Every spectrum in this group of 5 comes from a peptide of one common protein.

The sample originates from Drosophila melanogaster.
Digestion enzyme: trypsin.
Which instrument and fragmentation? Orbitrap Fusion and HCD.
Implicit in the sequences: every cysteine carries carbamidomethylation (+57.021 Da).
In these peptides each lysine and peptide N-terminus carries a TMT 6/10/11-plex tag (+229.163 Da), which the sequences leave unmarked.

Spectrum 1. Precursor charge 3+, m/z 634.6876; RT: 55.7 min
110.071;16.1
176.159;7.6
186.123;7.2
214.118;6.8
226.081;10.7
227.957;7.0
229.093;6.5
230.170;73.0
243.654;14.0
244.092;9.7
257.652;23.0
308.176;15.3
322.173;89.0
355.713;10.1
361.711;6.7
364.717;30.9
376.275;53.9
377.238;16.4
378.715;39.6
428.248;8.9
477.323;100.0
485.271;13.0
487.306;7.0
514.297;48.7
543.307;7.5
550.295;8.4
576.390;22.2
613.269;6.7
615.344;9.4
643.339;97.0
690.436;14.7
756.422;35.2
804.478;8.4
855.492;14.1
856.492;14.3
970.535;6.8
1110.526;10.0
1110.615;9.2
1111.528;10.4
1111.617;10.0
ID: FHEIVNENNVTK
Confidence: 0.99
Lower-ranked matches: none found
Identified fragments: 376.275 y1 | 477.323 y2 | 576.390 y3 | 690.436 y4 | 804.478 y5 | 377.238 b1 | 514.297 b2 | 257.652 b2^2+ | 643.339 b3 | 322.173 b3^2+ | 756.422 b4 | 378.715 b4^2+ | 855.492 b5 | 428.248 b5^2+ | 485.271 b6^2+ | 615.344 a3 | 186.123 internal-VN-CO | 214.118 internal-VN | 226.081 internal-NE-H2O | 229.093 internal-NN | 244.092 internal-NE | 110.071 imm(H) | 230.170 cleaved tag | 856.492 b5 M+1

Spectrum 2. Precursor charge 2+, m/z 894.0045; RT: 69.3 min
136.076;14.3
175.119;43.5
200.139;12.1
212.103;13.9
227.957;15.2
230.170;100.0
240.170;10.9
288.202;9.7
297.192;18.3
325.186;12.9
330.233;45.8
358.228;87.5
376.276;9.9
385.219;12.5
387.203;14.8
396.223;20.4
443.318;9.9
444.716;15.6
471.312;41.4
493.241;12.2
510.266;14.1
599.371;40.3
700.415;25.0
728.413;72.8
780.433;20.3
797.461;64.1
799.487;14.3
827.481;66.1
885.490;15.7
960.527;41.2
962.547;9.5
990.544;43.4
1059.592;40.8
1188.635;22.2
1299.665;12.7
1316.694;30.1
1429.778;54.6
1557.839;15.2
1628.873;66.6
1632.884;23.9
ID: QLQEVYPGGLANIR
Confidence: 0.99
Lower-ranked matches: none found
Identified fragments: 175.119 y1 | 288.202 y2 | 700.415 y7 | 797.461 y8 | 960.527 y9 | 1059.592 y10 | 1188.635 y11 | 1316.694 y12 | 1429.778 y13 | 358.228 b1 | 471.312 b2 | 599.371 b3 | 728.413 b4 | 827.481 b5 | 990.544 b6 | 385.219 y3-NH3 | 780.433 y8-NH3 | 1299.665 y12-NH3 | 330.233 a1 | 443.318 a2 | 799.487 a5 | 962.547 a6 | 885.490 parent-NH3^2+ | 212.103 internal-PGG | 325.186 internal-PGGL | 396.223 internal-PGGLA | 510.266 internal-PGGLAN | 136.076 imm(Y) | 230.170 cleaved tag

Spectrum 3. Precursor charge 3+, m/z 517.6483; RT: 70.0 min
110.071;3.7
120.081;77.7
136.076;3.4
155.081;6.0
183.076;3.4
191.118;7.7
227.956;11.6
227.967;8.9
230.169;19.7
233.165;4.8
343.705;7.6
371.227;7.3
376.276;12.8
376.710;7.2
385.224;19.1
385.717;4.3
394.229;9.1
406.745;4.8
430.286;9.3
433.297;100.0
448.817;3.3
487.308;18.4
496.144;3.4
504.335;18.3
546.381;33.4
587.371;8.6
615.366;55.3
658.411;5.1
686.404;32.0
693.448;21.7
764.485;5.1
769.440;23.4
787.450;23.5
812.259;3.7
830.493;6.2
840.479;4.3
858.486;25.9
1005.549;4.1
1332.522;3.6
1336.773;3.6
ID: LSGQATAFLGK
Confidence: 0.99
Lower-ranked matches: none found
Identified fragments: 376.276 y1 | 433.297 y2 | 546.381 y3 | 693.448 y4 | 764.485 y5 | 430.286 b2 | 487.308 b3 | 615.366 b4 | 686.404 b5 | 787.450 b6 | 858.486 b7 | 1005.549 b8 | 769.440 b6-H2O | 840.479 b7-H2O | 587.371 a4 | 658.411 a5 | 830.493 a7 | 120.081 imm(F) | 230.169 cleaved tag

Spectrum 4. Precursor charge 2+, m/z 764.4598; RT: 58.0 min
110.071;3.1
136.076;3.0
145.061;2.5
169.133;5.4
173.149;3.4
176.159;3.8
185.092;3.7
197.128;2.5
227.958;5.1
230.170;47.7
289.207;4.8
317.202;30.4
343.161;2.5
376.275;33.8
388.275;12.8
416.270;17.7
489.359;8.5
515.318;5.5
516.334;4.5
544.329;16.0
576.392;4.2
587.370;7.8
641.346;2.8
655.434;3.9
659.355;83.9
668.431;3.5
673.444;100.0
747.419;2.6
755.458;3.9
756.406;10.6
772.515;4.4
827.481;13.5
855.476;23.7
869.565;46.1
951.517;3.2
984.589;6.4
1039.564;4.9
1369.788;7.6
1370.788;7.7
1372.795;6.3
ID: SVQDPVPSIK
Confidence: 0.99
Lower-ranked matches: none found
Identified fragments: 376.275 y1 | 489.359 y2 | 576.392 y3 | 673.444 y4 | 772.515 y5 | 869.565 y6 | 984.589 y7 | 317.202 b1 | 416.270 b2 | 544.329 b3 | 659.355 b4 | 756.406 b5 | 855.476 b6 | 1039.564 b8 | 655.434 y4-H2O | 641.346 b4-H2O | 289.207 a1 | 388.275 a2 | 516.334 a3 | 827.481 a6 | 755.458 parent-H2O^2+ | 169.133 internal-PV-CO | 185.092 internal-PS | 197.128 internal-PV | 343.161 internal-VQD | 230.170 cleaved tag

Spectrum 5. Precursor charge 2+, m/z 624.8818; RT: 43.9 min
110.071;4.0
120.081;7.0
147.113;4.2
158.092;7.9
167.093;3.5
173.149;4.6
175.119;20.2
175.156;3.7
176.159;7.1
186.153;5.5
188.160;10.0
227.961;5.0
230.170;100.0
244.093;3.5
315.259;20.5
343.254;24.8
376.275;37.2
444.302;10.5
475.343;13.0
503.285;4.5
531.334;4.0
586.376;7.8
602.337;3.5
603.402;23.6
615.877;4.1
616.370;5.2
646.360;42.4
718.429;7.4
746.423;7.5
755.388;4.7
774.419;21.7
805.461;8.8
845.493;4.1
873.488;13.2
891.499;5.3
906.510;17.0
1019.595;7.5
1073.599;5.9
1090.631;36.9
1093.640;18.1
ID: LTSDQVK
Confidence: 0.99
Lower-ranked matches: none found
Identified fragments: 376.275 y1 | 475.343 y2 | 603.402 y3 | 718.429 y4 | 805.461 y5 | 906.510 y6 | 343.254 b1 | 444.302 b2 | 531.334 b3 | 646.360 b4 | 774.419 b5 | 873.488 b6 | 586.376 y3-NH3 | 315.259 a1 | 746.423 a5 | 845.493 a6 | 615.877 parent-H2O^2+ | 616.370 parent-NH3^2+ | 244.093 internal-DQ | 230.170 cleaved tag

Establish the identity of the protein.
Ribosomal L1 domain-containing protein CG13096 (CG13096, Q9VLK2).

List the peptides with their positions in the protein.
SVQDPVPSIK (156-165), FHEIVNENNVTK (265-276), LSGQATAFLGK (404-414), QLQEVYPGGLANIR (481-494), LTSDQVK (557-563).

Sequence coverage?
54 of 681 residues; coverage 8%.